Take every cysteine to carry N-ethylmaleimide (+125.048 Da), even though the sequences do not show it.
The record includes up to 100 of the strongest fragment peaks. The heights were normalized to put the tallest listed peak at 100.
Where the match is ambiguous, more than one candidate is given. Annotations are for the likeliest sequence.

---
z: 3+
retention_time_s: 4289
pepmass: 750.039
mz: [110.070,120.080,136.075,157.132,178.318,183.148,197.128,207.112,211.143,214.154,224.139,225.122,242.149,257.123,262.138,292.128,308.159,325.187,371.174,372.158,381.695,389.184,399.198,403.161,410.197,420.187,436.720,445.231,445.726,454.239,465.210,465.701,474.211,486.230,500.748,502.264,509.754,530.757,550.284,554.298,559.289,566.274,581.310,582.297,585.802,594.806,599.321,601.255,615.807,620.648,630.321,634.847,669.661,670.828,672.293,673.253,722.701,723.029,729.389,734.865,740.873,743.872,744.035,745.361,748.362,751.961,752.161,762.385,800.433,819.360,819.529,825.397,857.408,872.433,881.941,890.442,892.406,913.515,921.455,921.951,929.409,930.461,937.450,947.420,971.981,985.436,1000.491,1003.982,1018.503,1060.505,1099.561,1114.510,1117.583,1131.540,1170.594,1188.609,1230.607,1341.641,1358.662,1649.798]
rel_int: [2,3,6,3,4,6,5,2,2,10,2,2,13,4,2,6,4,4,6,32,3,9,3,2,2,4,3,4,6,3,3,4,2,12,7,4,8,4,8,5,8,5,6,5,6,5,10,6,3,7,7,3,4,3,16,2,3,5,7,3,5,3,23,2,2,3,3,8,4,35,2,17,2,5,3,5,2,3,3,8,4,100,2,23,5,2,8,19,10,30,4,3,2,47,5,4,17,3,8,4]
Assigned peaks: H immonium at 110.070, F immonium at 120.080, Y immonium at 136.075, internal PI-28 at 183.148, internal PI at 211.143, a2 at 214.154, b2-18 at 224.139, b2-17 at 225.122, b2 at 242.149, internal QQ at 257.123, y2 at 262.138, y5-18^2+ at 292.128, b3-64 at 325.187, b3-18 at 371.174, b3-17 at 372.158, b3 at 389.184, y3 at 399.198, internal YQQ at 420.187, y8-18^2+ at 465.210, y8-17^2+ at 465.701, y8^2+ at 474.211, b4 at 486.230, internal PIYQ at 502.264, y9^2+ at 530.757, y10^2+ at 566.274, b5-18 at 581.310, b5-17 at 582.297, b5 at 599.321, y5 at 601.255, y11^2+ at 615.807, y16^3+ at 620.648, internal PIYQQ at 630.321, y17^3+ at 669.661, y12-18^2+ at 670.828, y6 at 672.293, internal PIYQQV at 729.389, y13-18^2+ at 734.865, y13^2+ at 743.872, parent-18^3+ at 744.035, b6-17 at 745.361, b6 at 762.385, y7 at 819.360, y14^2+ at 825.397, b7-18 at 872.433, y15^2+ at 881.941, b7 at 890.442, y16-18^2+ at 921.455, y16-17^2+ at 921.951, y8-18 at 929.409, y16^2+ at 930.461, y8 at 947.420, y17-64^2+ at 971.981, b8-18 at 1000.491, y17^2+ at 1003.982, b8 at 1018.503, y9 at 1060.505, b9-18 at 1099.561, y10-17 at 1114.510, y10 at 1131.540, b10-18 at 1170.594, b10 at 1188.609, y11 at 1230.607, y12-17 at 1341.641, y12 at 1358.662, y14 at 1649.798
Plausible peptides: {"QLM[Oxidation]PIYQQVALQFADSHDK": 0.99}
Mods: oxidation on M3; Monoisotopic mass: 2247.0994 Da; Matched intensity: 82%; Bonds covered: 15 of 18

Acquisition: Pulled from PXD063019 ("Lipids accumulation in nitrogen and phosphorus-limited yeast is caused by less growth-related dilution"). Species in the dataset: Yarrowia lipolytica and Rhodotorula toruloides. Conditions of this sample: strain: IFO0880; material: cells; method: label-free data-dependent acquisition, Orbitrap Fusion Lumos. Proteolytic enzyme: trypsin. Fragment ions were generated by HCD.